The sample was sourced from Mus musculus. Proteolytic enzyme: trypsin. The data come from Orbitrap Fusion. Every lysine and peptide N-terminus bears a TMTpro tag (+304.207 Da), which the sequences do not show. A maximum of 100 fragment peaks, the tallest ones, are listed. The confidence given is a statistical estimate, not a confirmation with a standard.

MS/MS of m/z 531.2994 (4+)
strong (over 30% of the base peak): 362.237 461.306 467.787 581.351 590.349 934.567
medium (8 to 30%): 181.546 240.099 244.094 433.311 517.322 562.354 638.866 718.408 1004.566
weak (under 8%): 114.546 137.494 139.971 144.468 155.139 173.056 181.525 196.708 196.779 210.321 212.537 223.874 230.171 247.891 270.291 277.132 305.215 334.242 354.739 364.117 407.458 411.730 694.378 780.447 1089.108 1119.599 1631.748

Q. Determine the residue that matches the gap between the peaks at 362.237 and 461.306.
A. The peaks are 99.069 apart, matching valine (V) with residue mass 99.068.

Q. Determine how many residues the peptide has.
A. Length: 14 residues.

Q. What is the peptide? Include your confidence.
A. GVEQQDGAVPEKTR
Probability correct: 99%

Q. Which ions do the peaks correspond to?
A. [(173.056, "internal-DG"), (244.094, "internal-QD"), (305.215, "whole tag"), (334.242, "a1"), (354.739, "y3++"), (362.237, "b1"), (433.311, "a2"), (461.306, "b2"), (467.787, "y5++"), (517.322, "y6++"), (562.354, "a3"), (581.351, "y8++"), (590.349, "b3"), (638.866, "y9++"), (694.378, "y10-NH3++"), (718.408, "b4"), (934.567, "y5")]

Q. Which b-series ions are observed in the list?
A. b1, b2, b3 and b4.